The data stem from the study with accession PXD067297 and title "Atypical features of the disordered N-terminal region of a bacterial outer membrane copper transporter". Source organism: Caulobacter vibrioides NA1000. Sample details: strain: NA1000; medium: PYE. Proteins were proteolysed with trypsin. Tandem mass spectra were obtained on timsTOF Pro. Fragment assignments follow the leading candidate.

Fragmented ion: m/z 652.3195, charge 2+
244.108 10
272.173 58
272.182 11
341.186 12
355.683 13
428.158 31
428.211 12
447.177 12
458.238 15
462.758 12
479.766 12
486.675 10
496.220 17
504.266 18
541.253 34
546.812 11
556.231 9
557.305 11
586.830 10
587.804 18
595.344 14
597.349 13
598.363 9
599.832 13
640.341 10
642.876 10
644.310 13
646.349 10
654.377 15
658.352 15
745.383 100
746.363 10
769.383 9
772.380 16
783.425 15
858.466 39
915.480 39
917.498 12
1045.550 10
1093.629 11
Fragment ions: y2 +PR = 272.173, y4 +AD = 458.238, y5 +V = 557.305, y6 +T = 658.352, y7 +S = 745.383, y8 +L = 858.466, y9 +G = 915.480, y11 2+ +MQ = 587.804, y6-H2O = 640.341, b4-H2O = 428.158, b5-H2O = 541.253
Ranked matches:
1) EMQGLSTVADPR - 0.99
Mods: none
Precursor error: +0.5 ppm
Protein match: Cation/multidrug efflux pump AcrB (acrB, A0A0H3CCS3)
Taxon: Caulobacter vibrioides
Order not shown by the fragments: M2-Q3, A9-D10, P11-R12